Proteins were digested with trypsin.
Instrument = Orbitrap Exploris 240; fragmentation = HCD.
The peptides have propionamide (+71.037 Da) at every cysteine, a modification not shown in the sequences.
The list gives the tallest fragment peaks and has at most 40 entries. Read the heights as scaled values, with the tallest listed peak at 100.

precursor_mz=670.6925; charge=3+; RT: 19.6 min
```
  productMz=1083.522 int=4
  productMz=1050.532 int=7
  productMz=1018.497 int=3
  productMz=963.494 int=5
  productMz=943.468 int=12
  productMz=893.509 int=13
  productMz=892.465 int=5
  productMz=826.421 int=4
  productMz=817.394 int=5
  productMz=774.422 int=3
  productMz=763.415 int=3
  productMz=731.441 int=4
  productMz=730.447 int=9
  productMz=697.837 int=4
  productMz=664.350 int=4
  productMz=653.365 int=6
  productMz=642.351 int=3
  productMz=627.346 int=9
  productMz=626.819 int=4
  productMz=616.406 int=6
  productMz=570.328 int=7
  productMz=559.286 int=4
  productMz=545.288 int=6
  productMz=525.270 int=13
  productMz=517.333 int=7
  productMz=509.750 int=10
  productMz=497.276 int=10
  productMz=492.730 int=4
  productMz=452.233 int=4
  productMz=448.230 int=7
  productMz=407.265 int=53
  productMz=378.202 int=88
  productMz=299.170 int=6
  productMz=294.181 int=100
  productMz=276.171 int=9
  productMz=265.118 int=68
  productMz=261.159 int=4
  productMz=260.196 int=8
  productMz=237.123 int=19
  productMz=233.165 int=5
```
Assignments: y(2) +LK at 260.196; y(5) +GTV at 517.333; y(6) +V at 616.406; y(7) +N at 730.447; y(8) +Y at 893.509; b(3) +YQR at 448.230; b(4) +P at 545.288; b(6) +TK at 774.422; b(7)^2 +E at 452.233; b(8) +D at 1018.497; b(8)^2 at 509.750; b(9)^2 +V at 559.286; b(11)^2 +YN at 697.837; b(14)-H2O^2 at 817.394
Candidate sequences:
* YQRPTKEDVYNVGTVLK (0.99)
Mass error: -1.3 ppm; Explained intensity: 16%; Backbone bonds with an ion: 10 of 16; Precursor neutral mass: 2009.056 Da; Residues whose order the peaks leave open: Y1-R3, T5-K6, G13-V15, L16-K17
Probably mixed in: TGMSAEVTIESSK, 2+, precursor 670.32. Ions: y(6) at 664.350; y(7) at 763.415; y(8) at 892.465; y(9) at 963.494; y(10) at 1050.532